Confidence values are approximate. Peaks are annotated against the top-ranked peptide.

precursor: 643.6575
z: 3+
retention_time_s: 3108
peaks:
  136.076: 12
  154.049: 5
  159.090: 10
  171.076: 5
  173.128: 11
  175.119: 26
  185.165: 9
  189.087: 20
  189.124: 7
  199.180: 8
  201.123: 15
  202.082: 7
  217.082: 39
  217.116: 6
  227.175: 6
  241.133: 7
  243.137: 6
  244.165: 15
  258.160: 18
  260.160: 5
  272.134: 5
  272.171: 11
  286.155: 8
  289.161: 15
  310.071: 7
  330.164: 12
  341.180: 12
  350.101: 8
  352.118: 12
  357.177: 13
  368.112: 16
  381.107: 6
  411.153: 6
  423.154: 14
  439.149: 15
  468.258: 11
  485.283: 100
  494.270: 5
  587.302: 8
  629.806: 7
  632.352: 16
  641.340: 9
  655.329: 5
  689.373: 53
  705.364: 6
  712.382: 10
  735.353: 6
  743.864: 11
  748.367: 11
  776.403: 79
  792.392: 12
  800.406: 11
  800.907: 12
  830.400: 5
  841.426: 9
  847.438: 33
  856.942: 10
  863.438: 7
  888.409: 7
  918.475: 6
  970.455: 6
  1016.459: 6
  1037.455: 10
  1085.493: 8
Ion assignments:
y1 175.119
y4 587.302
y6 888.409
y7 1016.459
y9++ 629.806
y11++ 743.864
y12++ 800.406
y13++ 856.942
b2 217.082
b3 330.164
y11-NH3++ 735.353
a2 189.087
immonium W 159.090
y12++ M+1 800.907
Call: SELLEVNKQWDQHFR (99%)
PTMs: none
Molecular formula: C86H129N25O26
Theoretical neutral mass: 1927.9541 Da
Precursor error: -1.8 ppm
Backbone bonds with an ion: 8 of 14
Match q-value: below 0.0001
Protein match: TNFAIP3-interacting protein 1 (TNIP1, Q15025)
Organism: Homo sapiens
Observed mass: 1927.951 Da

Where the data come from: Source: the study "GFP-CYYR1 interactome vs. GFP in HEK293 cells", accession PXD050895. The sample was prepared from Homo sapiens. Sample details: strain: HEK293; material: cell lysate; extract: GFP-Trap affinity pull-down. The protease used was trypsin. Instrument: Q Exactive HF-X; fragmentation: HCD.